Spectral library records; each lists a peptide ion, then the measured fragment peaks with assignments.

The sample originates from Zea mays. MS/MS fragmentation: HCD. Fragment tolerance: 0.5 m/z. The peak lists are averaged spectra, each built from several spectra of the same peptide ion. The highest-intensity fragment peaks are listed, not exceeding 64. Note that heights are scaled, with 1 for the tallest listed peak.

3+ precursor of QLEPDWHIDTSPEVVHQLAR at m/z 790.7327
(159.12,0.106) immonium W;(175.14,0.214) y1;(244.18,0.063) y4^2;(266.24,0.073);(314.17,0.082);
(326.23,0.154);(354.21,0.117) b3-NH3;(371.24,0.166) b3;(476.41,0.093) y8^2;(487.38,0.489) y4;
(488.36,0.128) y4 13C;(525.02,0.697) y9^2;(536.35,0.158);(566.31,0.101) b5-NH3;(568.51,0.127) y10^2;
(649.37,0.106);(723.54,0.566) y6;(724.47,0.273) y6 13C;(733.54,0.125);(750.48,0.061);
(752.53,0.123);(785.47,1.000);(802.65,0.081);(814.58,0.105);(822.58,0.356) y7;
(889.48,0.221) b7-NH3;(890.46,0.120) b7-NH3 13C;(913.64,0.123);(951.64,0.191) y8;(952.56,0.181);
(978.60,0.072);(1002.54,0.150) b8-NH3;(1003.59,0.076) b8-NH3 13C;(1048.68,0.548) y9;(1049.67,0.322) y9 13C;
(1118.55,0.085);(1135.70,0.092) y10;(1200.58,0.080);(1236.75,0.152) y11;(1287.70,0.183);
(1305.69,0.210) b11-NH3;(1351.79,0.217) y12;(1352.79,0.242);(1464.97,0.071) y13;(1531.75,0.192) b13-NH3;
(1532.75,0.130) b13-NH3 13C
Certainty: secure, 99%